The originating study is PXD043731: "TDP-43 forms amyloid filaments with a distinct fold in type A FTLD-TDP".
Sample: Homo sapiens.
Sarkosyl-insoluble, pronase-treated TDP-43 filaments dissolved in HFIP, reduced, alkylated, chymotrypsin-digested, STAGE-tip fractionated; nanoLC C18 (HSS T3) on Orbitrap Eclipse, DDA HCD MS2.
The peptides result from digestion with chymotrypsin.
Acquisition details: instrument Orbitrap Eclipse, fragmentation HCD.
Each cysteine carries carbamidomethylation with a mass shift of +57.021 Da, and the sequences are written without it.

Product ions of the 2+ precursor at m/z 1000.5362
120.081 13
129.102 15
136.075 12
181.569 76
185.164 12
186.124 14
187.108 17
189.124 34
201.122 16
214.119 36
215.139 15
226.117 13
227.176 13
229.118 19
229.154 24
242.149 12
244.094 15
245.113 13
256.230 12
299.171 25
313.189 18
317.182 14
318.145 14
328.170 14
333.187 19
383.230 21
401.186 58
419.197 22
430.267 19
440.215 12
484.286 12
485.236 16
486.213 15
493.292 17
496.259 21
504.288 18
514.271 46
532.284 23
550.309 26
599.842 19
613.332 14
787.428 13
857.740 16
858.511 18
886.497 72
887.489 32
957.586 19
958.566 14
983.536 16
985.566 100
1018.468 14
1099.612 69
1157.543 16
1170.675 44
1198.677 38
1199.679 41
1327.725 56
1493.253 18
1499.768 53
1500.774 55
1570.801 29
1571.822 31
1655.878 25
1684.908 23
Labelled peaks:
189.12 y2
317.18 y4
430.27 y5
484.29 b4
787.43 b7
886.50 b8
985.57 b9
1099.61 b10
550.31 b10^2
1198.68 b11
599.84 b11^2
1327.73 b12
1499.77 b14
1570.80 b15
242.15 y3-H2O
299.17 y4-H2O
185.16 a2
1170.68 a11
244.09 int GDA
313.19 int VVN
1199.68 b11 isotope
1500.77 b14 isotope
Leading candidate: IVDRTTTVVNVEGDALGAGI
Probability: 0.99
Calculated mass: 1999.0586 Da
Error: -0.4 ppm
Intensity explained: 47%
Bonds covered: 11 of 19
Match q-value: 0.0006
Source protein: Neutral amino acid transporter A (SLC1A4, P43007)
Position in protein: 454-473
Peptide ends: one end was not made by the enzyme
Order not shown by the fragments: I1-R4, G13-D14, G17-A18, G19-I20